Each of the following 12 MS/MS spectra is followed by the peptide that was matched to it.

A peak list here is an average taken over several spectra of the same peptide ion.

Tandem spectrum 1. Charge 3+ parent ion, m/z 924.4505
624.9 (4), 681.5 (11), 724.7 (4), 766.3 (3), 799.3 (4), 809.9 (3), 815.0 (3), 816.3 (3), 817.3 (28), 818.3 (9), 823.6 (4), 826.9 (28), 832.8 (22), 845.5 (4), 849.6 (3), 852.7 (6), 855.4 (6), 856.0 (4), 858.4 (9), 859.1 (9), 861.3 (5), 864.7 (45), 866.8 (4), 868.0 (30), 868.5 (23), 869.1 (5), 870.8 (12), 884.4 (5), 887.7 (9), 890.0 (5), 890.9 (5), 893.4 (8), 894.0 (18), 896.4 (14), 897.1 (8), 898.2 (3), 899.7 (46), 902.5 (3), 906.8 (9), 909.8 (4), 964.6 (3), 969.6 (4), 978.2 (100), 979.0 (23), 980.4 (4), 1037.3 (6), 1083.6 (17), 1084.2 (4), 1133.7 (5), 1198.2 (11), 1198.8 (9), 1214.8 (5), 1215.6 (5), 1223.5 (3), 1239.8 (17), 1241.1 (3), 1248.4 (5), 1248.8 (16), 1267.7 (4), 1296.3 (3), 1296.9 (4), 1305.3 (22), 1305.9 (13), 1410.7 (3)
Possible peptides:
1. ISEETHHALTELSTNAGYPITETLSG (0.90)
Explained intensity: 57%
Annotated peaks: 681.5 b12++, 816.3 b7-H2O, 817.3 y8, 818.3 y8 isotope, 832.8 b15++ or b23+++, 859.1 b16-H2O++, 864.7 b24-H2O+++, 868.0 b16++, 870.8 b24+++, 896.4 b17++, 899.7 b25+++, 978.2 b18++, 980.4 y9, 1133.7 b21++, 1198.2 b22++, 1239.8 b23-H2O++, 1248.8 b23++, 1305.3 b24++, 1410.7 y14

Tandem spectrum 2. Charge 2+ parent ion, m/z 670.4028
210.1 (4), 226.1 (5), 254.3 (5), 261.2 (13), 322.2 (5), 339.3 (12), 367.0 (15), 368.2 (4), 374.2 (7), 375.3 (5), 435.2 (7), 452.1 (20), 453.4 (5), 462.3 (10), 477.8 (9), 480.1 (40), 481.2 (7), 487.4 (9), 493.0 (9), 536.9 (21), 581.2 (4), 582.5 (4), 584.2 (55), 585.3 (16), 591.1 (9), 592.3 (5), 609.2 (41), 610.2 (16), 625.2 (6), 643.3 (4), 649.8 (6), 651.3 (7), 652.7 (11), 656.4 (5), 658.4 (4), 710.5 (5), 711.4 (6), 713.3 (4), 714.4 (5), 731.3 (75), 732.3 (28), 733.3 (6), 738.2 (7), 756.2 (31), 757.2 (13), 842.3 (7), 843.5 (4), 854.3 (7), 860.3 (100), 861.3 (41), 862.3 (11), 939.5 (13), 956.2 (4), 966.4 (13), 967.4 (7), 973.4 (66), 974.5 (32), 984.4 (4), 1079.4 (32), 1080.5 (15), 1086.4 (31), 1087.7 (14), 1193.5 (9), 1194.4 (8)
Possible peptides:
1. GPVLLEFPLLNK (0.99)
Explained intensity: 76%
Annotated peaks: 226.1 a3, 367.0 b4, 374.2 y3, 452.1 a5, 480.1 b5, 481.2 b5 isotope, 487.4 y8++, 581.2 a6, 584.2 y5, 585.3 y5 isotope, 591.1 b6-H2O, 609.2 b6, 610.2 b6 isotope, 713.3 y6-H2O, 731.3 y6, 732.3 y6 isotope, 738.2 b7-H2O, 756.2 b7, 757.2 b7 isotope, 842.3 y7-H2O, 860.3 y7, 861.3 y7 isotope, 966.4 b9, 967.4 b9 isotope, 973.4 y8, 974.5 y8 isotope, 1079.4 b10, 1080.5 b10 isotope, 1086.4 y9, 1193.5 b11, 1194.4 b11 isotope

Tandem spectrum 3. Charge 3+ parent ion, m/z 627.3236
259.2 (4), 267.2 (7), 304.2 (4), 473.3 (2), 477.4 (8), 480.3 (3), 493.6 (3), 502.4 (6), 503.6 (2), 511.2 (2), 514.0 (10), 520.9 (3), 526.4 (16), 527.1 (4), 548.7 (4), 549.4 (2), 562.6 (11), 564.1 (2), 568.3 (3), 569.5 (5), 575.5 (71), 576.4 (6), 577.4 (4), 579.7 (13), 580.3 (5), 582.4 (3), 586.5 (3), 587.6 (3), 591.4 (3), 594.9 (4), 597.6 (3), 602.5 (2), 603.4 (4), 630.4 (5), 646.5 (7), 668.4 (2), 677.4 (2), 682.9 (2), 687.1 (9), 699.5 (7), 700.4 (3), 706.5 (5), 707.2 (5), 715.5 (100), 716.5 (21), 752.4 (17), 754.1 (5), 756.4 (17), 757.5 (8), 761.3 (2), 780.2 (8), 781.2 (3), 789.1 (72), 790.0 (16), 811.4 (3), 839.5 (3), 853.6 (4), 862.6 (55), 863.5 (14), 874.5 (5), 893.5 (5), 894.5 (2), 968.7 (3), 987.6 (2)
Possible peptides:
1. GVFFGLTHQHGPNELAR (0.99)
Explained intensity: 67%
Annotated peaks: 304.2 b3, 526.4 y14+++, 562.6 b10++, 575.5 y15+++, 579.7 y10++, 603.4 b6-H2O, 630.4 y11++, 687.1 y12++, 699.5 y6, 700.4 y6 isotope, 715.5 y13++, 752.4 b14-H2O++, 756.4 y7, 757.5 y7 isotope, 780.2 y14-H2O++, 789.1 y14++, 862.6 y15++, 893.5 y8, 894.5 y8 isotope, 987.6 b9

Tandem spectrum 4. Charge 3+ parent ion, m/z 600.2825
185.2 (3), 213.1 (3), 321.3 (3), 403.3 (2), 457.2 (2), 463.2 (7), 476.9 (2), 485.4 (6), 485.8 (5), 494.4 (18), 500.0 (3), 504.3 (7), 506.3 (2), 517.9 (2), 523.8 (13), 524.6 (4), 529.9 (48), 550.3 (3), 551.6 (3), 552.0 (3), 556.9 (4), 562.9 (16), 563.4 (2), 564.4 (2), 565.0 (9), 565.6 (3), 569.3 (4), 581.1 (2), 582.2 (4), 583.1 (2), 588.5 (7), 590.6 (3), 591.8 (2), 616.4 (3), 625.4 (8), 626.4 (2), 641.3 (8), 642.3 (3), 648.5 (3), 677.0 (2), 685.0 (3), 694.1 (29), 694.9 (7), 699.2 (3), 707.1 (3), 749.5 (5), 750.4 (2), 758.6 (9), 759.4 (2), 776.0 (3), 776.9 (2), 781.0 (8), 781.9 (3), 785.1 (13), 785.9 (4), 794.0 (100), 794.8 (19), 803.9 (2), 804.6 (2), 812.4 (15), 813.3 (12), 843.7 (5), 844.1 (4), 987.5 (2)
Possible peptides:
1. LVAEHFDWC[Carbamidomethyl]HTIDR (0.99)
Explained intensity: 61%
Annotated peaks: 185.2 a2, 213.1 b2, 403.3 y3, 494.4 y7++, 504.3 y4, 523.8 y12-H2O+++, 529.9 y12+++, 550.3 b5, 562.9 y13+++, 625.4 y9++, 641.3 y5, 642.3 y5 isotope, 694.1 y10++, 758.6 y11++, 785.1 y12-H2O++, 794.0 y12++, 812.4 b7, 987.5 y7

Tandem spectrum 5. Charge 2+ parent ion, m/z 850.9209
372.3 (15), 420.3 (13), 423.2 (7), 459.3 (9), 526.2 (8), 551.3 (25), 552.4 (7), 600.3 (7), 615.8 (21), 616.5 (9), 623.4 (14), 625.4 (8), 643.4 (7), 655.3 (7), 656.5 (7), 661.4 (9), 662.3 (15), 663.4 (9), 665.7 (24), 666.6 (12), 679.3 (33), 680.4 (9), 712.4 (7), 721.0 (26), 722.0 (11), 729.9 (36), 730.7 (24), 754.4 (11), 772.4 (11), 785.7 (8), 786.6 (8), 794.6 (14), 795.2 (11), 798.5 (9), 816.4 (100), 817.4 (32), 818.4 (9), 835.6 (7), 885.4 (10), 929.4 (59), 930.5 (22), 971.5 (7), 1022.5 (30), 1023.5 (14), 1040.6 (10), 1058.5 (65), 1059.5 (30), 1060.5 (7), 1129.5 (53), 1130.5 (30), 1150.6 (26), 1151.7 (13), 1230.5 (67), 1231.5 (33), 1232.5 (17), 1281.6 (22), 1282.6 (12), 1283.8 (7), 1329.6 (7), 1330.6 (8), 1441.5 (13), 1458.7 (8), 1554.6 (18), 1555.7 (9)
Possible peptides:
1. LEEVTAELHQMC[Carbamidomethyl]LK (0.99)
Explained intensity: 79%
Annotated peaks: 372.3 b3, 420.3 y3, 551.3 y4, 552.4 y4 isotope, 615.8 y10++, 625.4 b6-H2O, 643.4 b6, 656.5 y11-H2O++, 661.4 y5-H2O, 662.3 y5-NH3, 679.3 y5, 680.4 y5 isotope, 721.0 y12-H2O++, 729.9 y12++, 754.4 b7-H2O, 772.4 b7, 794.6 y13++, 816.4 y6, 817.4 y6 isotope, 885.4 b8, 929.4 y7, 930.5 y7 isotope, 1022.5 b9, 1023.5 b9 isotope, 1058.5 y8, 1059.5 y8 isotope, 1129.5 y9, 1130.5 y9 isotope, 1150.6 b10, 1151.7 b10 isotope, 1230.5 y10, 1231.5 y10 isotope, 1281.6 b11, 1282.6 b11 isotope, 1329.6 y11, 1441.5 b12, 1458.7 y12, 1554.6 b13, 1555.7 b13 isotope

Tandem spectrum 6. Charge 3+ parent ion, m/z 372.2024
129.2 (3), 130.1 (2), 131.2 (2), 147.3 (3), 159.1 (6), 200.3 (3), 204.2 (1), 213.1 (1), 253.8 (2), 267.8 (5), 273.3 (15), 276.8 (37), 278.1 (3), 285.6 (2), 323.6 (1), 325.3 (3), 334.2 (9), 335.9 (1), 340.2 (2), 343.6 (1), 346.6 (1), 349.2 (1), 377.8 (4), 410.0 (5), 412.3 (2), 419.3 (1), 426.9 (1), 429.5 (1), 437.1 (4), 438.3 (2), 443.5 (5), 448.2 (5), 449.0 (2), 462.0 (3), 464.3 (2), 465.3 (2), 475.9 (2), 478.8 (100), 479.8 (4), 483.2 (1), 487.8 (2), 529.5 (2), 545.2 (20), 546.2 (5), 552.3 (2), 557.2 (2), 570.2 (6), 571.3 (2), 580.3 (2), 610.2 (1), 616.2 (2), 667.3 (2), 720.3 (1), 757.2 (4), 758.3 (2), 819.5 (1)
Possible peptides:
1. GTAKPDPAVMK (0.99)
Explained intensity: 72%
Annotated peaks: 159.1 b2, 273.3 y5++, 276.8 b6-H2O++, 278.1 y2, 334.2 b7++, 443.5 y8++, 448.2 y4, 478.8 y9++, 545.2 y5, 546.2 y5 isotope, 552.3 b6-H2O, 570.2 b6, 571.3 b6 isotope, 757.2 y7, 758.3 y7 isotope

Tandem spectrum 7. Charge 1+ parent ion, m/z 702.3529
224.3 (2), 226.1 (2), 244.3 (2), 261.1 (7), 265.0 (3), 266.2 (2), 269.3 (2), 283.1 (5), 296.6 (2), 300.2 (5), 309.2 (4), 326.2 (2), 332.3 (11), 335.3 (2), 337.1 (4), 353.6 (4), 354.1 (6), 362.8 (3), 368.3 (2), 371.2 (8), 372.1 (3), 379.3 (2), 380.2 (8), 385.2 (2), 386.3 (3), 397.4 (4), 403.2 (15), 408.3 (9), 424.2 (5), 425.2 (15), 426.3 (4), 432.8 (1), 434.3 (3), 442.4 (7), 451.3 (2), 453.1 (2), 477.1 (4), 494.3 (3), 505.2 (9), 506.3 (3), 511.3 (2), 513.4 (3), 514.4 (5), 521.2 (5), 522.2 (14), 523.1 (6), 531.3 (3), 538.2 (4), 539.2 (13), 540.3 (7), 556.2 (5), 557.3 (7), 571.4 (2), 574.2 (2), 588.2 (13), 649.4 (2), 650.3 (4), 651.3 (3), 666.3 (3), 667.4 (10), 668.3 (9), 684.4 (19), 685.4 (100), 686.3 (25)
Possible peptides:
1. NGQAANK (0.99)
Explained intensity: 35%
Annotated peaks: 332.3 y3, 403.2 y4, 588.2 y6, 684.4 precursor-H2O, 685.4 precursor-NH3

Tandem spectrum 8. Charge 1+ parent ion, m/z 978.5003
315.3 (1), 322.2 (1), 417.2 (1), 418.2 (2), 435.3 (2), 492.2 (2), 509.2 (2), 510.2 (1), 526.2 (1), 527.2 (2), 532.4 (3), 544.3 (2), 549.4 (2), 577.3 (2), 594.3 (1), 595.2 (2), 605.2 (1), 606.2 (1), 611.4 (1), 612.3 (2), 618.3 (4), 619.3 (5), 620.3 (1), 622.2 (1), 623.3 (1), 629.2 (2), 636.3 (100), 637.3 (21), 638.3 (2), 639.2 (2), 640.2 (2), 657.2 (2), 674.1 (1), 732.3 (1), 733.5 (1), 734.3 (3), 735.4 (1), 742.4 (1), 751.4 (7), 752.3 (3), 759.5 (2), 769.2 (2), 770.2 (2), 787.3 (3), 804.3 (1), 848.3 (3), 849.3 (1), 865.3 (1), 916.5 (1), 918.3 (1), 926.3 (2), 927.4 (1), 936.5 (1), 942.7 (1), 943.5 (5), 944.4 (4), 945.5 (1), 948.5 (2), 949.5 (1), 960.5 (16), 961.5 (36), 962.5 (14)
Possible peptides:
1. LNDSNLFR (0.99)
Explained intensity: 62%
Annotated peaks: 636.3 y5, 637.3 y5 isotope, 751.4 y6, 752.3 y6 isotope, 960.5 precursor-H2O, 961.5 precursor-NH3

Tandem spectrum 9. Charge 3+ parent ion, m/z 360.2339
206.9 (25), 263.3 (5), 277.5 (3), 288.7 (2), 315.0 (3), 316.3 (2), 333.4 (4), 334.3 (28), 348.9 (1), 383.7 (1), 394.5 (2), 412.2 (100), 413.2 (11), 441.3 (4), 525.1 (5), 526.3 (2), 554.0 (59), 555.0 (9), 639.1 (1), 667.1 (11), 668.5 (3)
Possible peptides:
1. ILDVLIPPAK (0.90)
Explained intensity: 94%
Annotated peaks: 206.9 y4++, 263.3 y5++, 277.5 b5++, 315.0 y3, 334.3 b6++, 412.2 y4, 413.2 y4 isotope, 441.3 b4, 525.1 y5, 554.0 b5, 555.0 b5 isotope, 667.1 b6

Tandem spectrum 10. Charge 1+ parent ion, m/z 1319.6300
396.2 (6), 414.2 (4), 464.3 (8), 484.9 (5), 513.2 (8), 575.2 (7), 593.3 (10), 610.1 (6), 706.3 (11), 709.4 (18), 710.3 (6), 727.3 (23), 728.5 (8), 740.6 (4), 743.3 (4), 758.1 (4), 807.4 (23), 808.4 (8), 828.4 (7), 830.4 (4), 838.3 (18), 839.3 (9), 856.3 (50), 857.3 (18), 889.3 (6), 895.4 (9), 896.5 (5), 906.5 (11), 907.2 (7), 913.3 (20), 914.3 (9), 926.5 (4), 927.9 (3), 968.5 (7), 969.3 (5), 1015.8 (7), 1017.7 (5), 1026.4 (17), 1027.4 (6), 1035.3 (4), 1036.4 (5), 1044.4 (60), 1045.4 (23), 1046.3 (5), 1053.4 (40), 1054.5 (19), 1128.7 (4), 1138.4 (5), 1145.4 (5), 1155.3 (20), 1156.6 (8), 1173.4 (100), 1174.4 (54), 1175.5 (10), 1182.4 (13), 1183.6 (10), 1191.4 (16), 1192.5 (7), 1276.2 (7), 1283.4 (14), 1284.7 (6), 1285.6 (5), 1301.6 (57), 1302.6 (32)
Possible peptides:
1. HEFVTLEGMEK (0.99)
Explained intensity: 73%
Annotated peaks: 593.3 y5, 706.3 y6, 709.4 b6-H2O, 710.3 b6-H2O isotope, 727.3 b6, 807.4 y7, 808.4 y7 isotope, 838.3 b7-H2O, 839.3 b7-H2O isotope, 856.3 b7, 857.3 b7 isotope, 895.4 b8-H2O, 896.5 b8-H2O isotope, 906.5 y8, 913.3 b8, 914.3 b8 isotope, 1026.4 b9-H2O, 1027.4 b9-H2O isotope, 1044.4 b9, 1045.4 b9 isotope, 1053.4 y9, 1054.5 y9 isotope, 1155.3 b10-H2O, 1173.4 b10, 1174.4 b10 isotope, 1182.4 y10, 1183.6 y10 isotope, 1301.6 precursor-H2O

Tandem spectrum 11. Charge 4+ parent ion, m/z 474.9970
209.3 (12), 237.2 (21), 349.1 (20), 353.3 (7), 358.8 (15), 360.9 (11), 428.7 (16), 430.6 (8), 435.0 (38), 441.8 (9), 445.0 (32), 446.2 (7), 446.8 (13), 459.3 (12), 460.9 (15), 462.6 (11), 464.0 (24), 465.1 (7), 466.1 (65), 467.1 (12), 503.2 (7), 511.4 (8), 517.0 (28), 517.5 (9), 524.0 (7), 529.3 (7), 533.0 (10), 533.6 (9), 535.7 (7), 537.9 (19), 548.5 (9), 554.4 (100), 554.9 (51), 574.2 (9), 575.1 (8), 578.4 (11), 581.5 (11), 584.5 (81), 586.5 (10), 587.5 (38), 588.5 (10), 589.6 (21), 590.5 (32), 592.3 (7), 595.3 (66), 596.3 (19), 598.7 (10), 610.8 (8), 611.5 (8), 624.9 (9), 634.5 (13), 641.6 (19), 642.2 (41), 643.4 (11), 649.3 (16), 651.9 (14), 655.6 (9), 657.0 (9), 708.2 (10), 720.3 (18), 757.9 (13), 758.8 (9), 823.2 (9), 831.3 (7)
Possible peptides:
1. HVGGDELDKLLAGKDSDK (0.99)
Explained intensity: 52%
Annotated peaks: 237.2 b2, 349.1 y3, 435.0 y12+++, 464.0 y4, 465.1 y4 isotope, 466.1 b5, 467.1 b5 isotope, 533.0 b10++, 537.9 y10++, 554.4 y16+++, 574.2 y5-H2O, 584.5 b17+++, 587.5 y17+++, 589.6 b11++, 592.3 y5, 595.3 b6 or y11++, 624.9 b12++, 649.3 y6, 651.9 y12++, 708.2 b7, 720.3 y7, 823.2 b8

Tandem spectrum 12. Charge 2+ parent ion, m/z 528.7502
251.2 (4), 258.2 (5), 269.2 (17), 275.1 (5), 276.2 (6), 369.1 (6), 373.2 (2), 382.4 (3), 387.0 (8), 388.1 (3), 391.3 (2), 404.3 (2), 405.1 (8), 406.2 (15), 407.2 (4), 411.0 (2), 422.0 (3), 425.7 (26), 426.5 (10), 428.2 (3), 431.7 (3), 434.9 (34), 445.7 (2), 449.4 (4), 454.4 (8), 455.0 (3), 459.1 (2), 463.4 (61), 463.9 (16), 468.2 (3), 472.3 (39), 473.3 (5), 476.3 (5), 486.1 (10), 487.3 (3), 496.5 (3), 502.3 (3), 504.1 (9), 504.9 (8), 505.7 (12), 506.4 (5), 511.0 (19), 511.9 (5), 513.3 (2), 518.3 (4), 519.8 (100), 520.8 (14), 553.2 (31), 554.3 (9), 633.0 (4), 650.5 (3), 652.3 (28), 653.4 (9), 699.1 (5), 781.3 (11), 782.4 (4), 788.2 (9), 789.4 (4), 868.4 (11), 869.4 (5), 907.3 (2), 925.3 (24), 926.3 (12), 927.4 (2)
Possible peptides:
1. MGSEVFHHL (0.99)
Explained intensity: 63%
Annotated peaks: 269.2 y2, 387.0 b4-H2O, 405.1 b4, 406.2 y3, 407.2 y3 isotope, 425.7 y7-H2O++, 434.9 y7++, 463.4 y8++ or b8++, 486.1 b5-H2O, 487.3 b5-H2O isotope, 504.1 b5, 519.8 precursor-H2O++, 553.2 y4, 554.3 y4 isotope, 652.3 y5, 653.4 y5 isotope, 781.3 y6, 782.4 y6 isotope, 788.2 b7, 868.4 y7, 869.4 y7 isotope, 925.3 b8 or y8

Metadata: The sample was taken from Escherichia coli. Fragmentation used: CID. Low-resolution MS/MS; allow 0.5 m/z on fragment masses.